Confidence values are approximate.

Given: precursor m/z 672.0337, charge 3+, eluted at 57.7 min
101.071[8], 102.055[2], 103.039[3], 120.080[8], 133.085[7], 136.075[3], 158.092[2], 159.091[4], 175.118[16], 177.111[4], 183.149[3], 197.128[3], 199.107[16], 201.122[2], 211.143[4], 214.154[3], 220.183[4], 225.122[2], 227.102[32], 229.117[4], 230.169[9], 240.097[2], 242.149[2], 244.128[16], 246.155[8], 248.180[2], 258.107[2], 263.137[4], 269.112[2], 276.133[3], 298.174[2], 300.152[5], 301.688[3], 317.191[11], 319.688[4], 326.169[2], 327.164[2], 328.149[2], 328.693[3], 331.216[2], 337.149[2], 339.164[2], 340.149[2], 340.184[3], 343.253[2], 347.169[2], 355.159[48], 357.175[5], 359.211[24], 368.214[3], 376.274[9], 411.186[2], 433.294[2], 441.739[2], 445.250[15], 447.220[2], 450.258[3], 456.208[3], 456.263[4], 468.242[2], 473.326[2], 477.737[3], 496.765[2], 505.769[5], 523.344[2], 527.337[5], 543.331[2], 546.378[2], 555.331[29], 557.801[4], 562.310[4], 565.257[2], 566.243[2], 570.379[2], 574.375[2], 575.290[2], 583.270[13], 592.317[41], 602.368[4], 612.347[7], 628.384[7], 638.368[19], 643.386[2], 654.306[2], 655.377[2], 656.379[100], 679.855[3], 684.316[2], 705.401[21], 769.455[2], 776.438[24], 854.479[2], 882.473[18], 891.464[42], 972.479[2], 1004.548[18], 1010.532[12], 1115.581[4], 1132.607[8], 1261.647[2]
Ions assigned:
* 175.118 = y1
* 246.155 = y2
* 317.191 = y3
* 445.250 = y4
* 592.317 = y5
* 705.401 = y6
* 776.438 = y7
* 891.464 = y8
* 1004.548 = y9
* 1132.607 = y10
* 1261.647 = y11
* 679.855 = y12 2+
* 359.211 = b1
* 456.263 = b2
* 555.331 = b3
* 656.379 = b4
* 882.473 = b6
* 1010.532 = b7
* 158.092 = y1-NH3
* 575.290 = y5-NH3
* 1115.581 = y10-NH3
* 557.801 = y10-H2O 2+
* 638.368 = b4-H2O
* 331.216 = a1
* 527.337 = a3
* 628.384 = a4
* 854.479 = a6
* 197.128 = internal PV
* 199.107 = internal TP
* 201.122 = internal VT
* 214.154 = internal QL-CO
* 227.102 = internal PE
* 229.117 = internal LD
* 240.097 = internal EQ-H2O
* 242.149 = internal QL
* 258.107 = internal EQ
* 276.133 = internal FQ
* 298.174 = internal PVT
* 300.152 = internal LDA
* 328.149 = internal TPE
* 337.149 = internal PEQ-H2O
* 347.169 = internal FQA
* 355.159 = internal PEQ
* 357.175 = internal QLD
* 447.220 = internal DALF
* 456.208 = internal TPEQ
* 468.242 = internal PEQL
* 583.270 = internal PEQLD
* 654.306 = internal PEQLDA
* 101.071 = imm(Q)
* 102.055 = imm(E)
* 120.080 = imm(F)
* 230.169 = intact tag
Possible peptides:
- (tmt)-EPVTPEQLDALFQAAR, probability 99%
Mass error: +2.9 ppm
Matched intensity: 80%
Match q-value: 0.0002
Source protein: Nitroreductase domain-containing protein (DQK91_16410, A0A6P1ZDI9)
Residues: 24-39

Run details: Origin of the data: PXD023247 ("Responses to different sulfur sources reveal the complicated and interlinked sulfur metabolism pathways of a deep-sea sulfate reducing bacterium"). Material from Oceanidesulfovibrio marinus was analysed. Sample conditions: run type: fraction series; strain: CS1; material: cells. The enzyme used for digestion was trypsin. Fragmentation was carried out by HCD, with Q Exactive Plus as the instrument.